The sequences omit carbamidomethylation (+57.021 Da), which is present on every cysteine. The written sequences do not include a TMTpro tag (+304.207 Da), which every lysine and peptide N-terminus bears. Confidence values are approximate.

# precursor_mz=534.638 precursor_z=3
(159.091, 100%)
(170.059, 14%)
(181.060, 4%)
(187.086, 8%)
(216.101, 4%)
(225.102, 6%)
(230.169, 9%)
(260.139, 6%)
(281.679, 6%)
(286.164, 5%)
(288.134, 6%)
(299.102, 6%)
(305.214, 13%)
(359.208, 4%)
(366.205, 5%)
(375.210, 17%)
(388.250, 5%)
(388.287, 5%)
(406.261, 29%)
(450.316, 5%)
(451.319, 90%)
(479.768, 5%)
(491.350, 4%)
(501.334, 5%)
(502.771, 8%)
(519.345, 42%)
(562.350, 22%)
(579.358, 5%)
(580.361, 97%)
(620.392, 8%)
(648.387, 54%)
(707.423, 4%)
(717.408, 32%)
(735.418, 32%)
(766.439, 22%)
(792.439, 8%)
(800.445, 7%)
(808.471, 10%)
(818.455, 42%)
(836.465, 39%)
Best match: TLESTWEK [high, 99%]
Modified residues: only the fixed ones
Elemental formula: C60[13C]14H118N12[15N]4O22
Monoisotopic mass: 1600.8958 Da
Intensity explained: 86%
Backbone bonds with an ion: 7 of 7
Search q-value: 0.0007
Protein match: Transcription elongation regulator 1 (TCERG1, O14776)
Residues: 452-459
Taxon: Homo sapiens
Peak identities: 159.09: imm. W | 580.36: y2 | 451.32: y1 | 648.39: b3 | 818.46: b5-H2O | 519.35: b2 | 836.47: b5 | 735.42: b4 | 717.41: b4-H2O | 406.26: b1 | 562.35: y2-H2O | 766.44: y3 | 375.21: y3-NH3²⁺ | 305.21: cleaved tag | 808.47: a5 | 620.39: a3 | 288.13: int(TW) | 260.14: int(TW-CO) | 281.68: y2-H2O²⁺ | 501.33: b2-H2O | 491.35: a2 | 707.42: a4

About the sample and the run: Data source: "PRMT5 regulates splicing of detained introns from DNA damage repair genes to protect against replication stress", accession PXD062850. Species of origin: Homo sapiens. Sample conditions: material: Merkel cell carcinoma cells. Digestion was done with trypsin. Mass spectrometer Orbitrap Eclipse, fragmentation HCD.